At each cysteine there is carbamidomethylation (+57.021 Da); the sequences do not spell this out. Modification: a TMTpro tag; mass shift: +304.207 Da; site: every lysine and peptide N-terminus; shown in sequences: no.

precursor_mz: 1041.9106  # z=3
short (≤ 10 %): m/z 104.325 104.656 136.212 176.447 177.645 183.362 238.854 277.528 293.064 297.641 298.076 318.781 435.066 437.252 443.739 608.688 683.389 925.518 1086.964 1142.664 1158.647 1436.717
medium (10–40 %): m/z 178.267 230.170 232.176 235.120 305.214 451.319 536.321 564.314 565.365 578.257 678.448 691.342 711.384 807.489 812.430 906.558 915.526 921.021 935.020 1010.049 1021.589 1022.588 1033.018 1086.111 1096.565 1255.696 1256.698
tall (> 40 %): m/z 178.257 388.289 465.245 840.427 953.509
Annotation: 451.319 (y1 +K), 565.365 (y2 +N), 678.448 (y3 +I), 807.489 (y4 +E), 906.558 (y5 +V), 1021.589 (y6 +D), 1158.647 (y7 +H), 1255.696 (y8 +P), 1086.111 (y14 2+), 1142.664 (y15 2+ +L), 465.245 (b1 +C), 564.314 (b2 +V), 711.384 (b3 +F), 840.427 (b4 +E), 953.509 (b5 +L), 1436.717 (b10), 935.020 (b11 2+ +K), 437.252 (a1), 536.321 (a2), 683.389 (a3), 812.430 (a4), 925.518 (a5), 235.120 (internal PH), 578.257 (internal PHDVE), 691.342 (internal PHDVEI), 305.214 (tag ion), 1022.588 (y6 iso1), 1256.698 (y8 iso1)
First choice: CVFELPAEN[Deamidated]AKPHDVEINK
Confidence: 80%
Close rivals: CVFELPAENAKPHDVEINK at M+1 (prob. 10%)
The extra dalton could be deamidation or an isotope peak.

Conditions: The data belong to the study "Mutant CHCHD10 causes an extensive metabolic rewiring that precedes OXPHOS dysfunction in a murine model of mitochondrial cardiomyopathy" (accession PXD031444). Sample source (organism): Mus musculus. Sample conditions: material: heart. Protease for the digest: trypsin. Fragmentation was carried out by HCD, with Orbitrap Fusion Lumos as the instrument.